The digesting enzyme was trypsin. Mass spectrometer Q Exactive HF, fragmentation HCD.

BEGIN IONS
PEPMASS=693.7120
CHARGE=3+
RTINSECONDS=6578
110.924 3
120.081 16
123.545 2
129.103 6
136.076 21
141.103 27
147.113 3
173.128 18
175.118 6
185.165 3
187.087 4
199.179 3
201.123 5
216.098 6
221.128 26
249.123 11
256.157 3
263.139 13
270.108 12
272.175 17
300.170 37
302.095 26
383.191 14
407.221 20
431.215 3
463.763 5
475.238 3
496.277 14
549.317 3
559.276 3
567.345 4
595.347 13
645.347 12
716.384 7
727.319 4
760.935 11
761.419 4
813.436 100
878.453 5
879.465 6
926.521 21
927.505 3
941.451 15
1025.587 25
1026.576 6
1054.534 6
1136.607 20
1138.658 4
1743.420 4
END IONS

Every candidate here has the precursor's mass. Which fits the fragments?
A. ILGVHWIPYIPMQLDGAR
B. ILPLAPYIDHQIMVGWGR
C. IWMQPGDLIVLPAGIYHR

The answer is C, IWMQPGDLIVLPAGIYHR.

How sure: 0.99
Peak assignments: 813.436 y7 | 300.170 b2 | 1025.587 y9 | 136.076 Y immonium | 926.521 y8 | 407.221 y7 2+ | 272.175 a2 | 941.451 b8 | 383.191 PGDL internal | 496.277 PGDLI internal | 595.347 PGDLIV internal | 270.108 PGD internal | 645.347 y5 | 760.935 y14 2+ | 716.384 y6 | 1054.534 b9 | 175.118 y1 | 463.763 y8 2+ | 1138.658 y10 | 559.276 b4 | 431.215 b3 | 475.238 y3